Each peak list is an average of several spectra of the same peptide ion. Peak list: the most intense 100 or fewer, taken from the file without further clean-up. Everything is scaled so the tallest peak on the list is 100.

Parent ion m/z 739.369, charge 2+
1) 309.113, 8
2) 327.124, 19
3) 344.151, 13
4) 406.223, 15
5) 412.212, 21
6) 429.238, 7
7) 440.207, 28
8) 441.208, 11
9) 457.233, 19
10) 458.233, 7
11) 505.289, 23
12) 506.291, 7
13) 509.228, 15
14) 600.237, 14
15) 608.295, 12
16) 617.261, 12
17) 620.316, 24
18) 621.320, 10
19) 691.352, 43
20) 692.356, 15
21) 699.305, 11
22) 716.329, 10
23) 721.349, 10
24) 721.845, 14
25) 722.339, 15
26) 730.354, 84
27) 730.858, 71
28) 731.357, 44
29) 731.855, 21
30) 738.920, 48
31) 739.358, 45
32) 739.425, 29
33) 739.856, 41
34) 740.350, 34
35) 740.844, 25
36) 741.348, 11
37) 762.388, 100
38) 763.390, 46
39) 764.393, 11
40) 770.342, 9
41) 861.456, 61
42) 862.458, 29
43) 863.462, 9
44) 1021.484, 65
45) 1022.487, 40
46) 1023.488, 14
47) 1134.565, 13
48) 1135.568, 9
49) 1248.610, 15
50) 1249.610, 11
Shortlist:
  QTNLC[+57.0215]VAADVGTTK (confidence 99%)
Modifications: carbamidomethylation on C5
Theoretical neutral mass: 1476.7242 Da
Bonds covered: 9 of 13
Order not shown by the fragments: Q1-T2, G11-K14
Peak assignments:
406.223 y4
505.289 y5
620.316 y6
691.352 y7
762.388 y8
861.456 y9
1021.484 y10
1134.565 y11
1248.610 y12
344.151 b3
457.233 b4
617.261 b5
716.329 b6
327.124 b3-NH3
440.207 b4-NH3
600.237 b5-NH3
699.305 b6-NH3
770.342 b7-NH3
429.238 a4
730.354 precursor-H2O^2+
739.358 precursor^2+
441.208 b4-NH3 13C
458.233 b4 13C
506.291 y5 13C
621.320 y6 13C
692.356 y7 13C
730.858 precursor-H2O^2+ 13C
731.357 precursor-H2O^2+ 13C2
731.855 precursor-H2O^2+ 13C3
739.856 precursor^2+ 13C
740.350 precursor^2+ 13C2
740.844 precursor^2+ 13C3
763.390 y8 13C
764.393 y8 13C2
862.458 y9 13C
863.462 y9 13C2
1022.487 y10 13C
1023.488 y10 13C2
1135.568 y11 13C
1249.610 y12 13C

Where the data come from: organism=Zea mays. The method of fragmentation was CID.